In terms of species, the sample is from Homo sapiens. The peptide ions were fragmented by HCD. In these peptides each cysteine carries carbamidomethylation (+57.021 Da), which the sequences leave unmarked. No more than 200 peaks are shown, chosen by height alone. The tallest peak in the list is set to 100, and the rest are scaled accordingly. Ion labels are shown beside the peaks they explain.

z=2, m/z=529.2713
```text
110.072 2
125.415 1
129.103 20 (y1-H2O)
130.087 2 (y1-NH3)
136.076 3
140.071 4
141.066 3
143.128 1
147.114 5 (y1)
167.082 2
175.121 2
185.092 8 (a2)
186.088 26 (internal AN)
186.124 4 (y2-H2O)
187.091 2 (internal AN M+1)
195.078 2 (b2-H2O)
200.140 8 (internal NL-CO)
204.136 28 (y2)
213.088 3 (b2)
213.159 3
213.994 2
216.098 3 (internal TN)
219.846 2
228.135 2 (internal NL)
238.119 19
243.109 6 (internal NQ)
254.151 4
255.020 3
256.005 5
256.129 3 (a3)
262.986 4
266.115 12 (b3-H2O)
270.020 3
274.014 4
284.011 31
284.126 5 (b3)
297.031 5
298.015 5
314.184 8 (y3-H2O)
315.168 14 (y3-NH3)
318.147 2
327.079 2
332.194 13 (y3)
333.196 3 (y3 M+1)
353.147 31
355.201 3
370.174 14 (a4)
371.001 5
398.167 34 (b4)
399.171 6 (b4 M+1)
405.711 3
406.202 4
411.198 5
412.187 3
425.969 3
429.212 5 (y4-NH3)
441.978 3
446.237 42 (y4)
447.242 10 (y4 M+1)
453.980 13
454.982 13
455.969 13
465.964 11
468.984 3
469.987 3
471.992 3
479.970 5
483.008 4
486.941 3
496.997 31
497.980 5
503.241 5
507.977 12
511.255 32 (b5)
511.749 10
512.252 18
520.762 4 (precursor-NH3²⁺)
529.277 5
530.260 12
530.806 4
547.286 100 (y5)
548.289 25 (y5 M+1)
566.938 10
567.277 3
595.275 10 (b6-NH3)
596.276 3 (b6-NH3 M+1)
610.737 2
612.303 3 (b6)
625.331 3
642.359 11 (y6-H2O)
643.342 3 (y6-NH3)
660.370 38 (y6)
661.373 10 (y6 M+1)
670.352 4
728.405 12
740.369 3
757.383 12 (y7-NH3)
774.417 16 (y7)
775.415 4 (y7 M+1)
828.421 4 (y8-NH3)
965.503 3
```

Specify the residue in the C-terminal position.
Lysine (K).

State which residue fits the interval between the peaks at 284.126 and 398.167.
Difference 114.041, in line with asparagine (N) (residue mass 114.043).

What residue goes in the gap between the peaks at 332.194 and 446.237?
Spacing 114.043 -> asparagine (N), residue mass 114.043.

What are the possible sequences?
[Gln->pyro-Glu]-QTANLTNQGK
Posterior probability: 99%
Close rivals: -

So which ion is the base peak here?
m/z 547.286 corresponds to y5, i.e. the last 5 residues (TNQGK), charge 1+.

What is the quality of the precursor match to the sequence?
The theoretical value, m/z 529.2673, yields a relative error of +7.6 ppm.

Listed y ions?
y1, y2, y3, y4, y5, y6 and y7.

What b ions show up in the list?
b2, b3, b4, b5 and b6.